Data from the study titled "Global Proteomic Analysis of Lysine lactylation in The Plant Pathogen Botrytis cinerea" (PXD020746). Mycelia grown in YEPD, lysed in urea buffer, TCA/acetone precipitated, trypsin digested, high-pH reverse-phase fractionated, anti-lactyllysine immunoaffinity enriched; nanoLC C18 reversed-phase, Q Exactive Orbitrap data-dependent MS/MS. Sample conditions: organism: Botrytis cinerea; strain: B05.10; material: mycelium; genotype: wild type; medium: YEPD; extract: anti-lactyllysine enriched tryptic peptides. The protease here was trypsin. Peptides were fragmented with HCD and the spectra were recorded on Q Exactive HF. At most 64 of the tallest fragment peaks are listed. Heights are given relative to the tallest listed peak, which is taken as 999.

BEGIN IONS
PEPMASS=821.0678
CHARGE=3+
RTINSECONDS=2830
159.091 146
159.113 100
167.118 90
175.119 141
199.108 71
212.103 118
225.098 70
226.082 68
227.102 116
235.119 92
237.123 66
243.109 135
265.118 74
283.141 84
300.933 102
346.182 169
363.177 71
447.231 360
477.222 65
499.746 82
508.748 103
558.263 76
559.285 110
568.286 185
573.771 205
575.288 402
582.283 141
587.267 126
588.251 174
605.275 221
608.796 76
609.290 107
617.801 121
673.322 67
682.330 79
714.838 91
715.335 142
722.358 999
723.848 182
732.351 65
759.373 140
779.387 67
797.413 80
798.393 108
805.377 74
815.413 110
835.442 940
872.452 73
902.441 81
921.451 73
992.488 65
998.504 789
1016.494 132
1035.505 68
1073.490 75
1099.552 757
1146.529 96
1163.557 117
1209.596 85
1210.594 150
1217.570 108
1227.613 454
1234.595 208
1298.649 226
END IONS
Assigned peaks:
175.119: y1 +R
346.182: y3 +GN
447.231: y4 +T
575.288: y5 +Q
722.358: y6 +F
835.442: y7 +L
998.504: y8 +Y
1099.552: y9 +T
1227.613: y10 +Q
1298.649: y11 +A
243.109: b2 +QN
477.222: b4 +PH
605.275: b5 +Q
815.413: b7 +PL
902.441: b8 +S
1016.494: b9 +N
508.748: b9^2+
1163.557: b10 +F
582.283: b10^2+
1234.595: b11 +A
617.801: b11^2+
732.351: b13^2+ +QT
558.263: y5-17
1209.596: y10-18
1210.594: y10-17
225.098: b2-18
226.082: b2-17
587.267: b5-18
588.251: b5-17
798.393: b7-17
499.746: b9-18^2+
1146.529: b10-17
573.771: b10-17^2+
1217.570: b11-17
608.796: b11-18^2+
609.290: b11-17^2+
673.322: b12-17^2+
723.848: b13-17^2+
805.377: b14-17^2+
212.103: int NP
235.119: int PH
237.123: int TY-28
265.118: int TY
363.177: int PHQ
559.285: int PLSNF
Peptide: QNPHQPLSNFAQTYLFQTGNR
Confidence: high
Other candidates: -
Modified residues: none
Chemical formula: C109H161N33O33
Theoretical neutral mass: 2460.1935 Da
Share of listed intensity explained: 83%
Bond coverage: 16 of 20
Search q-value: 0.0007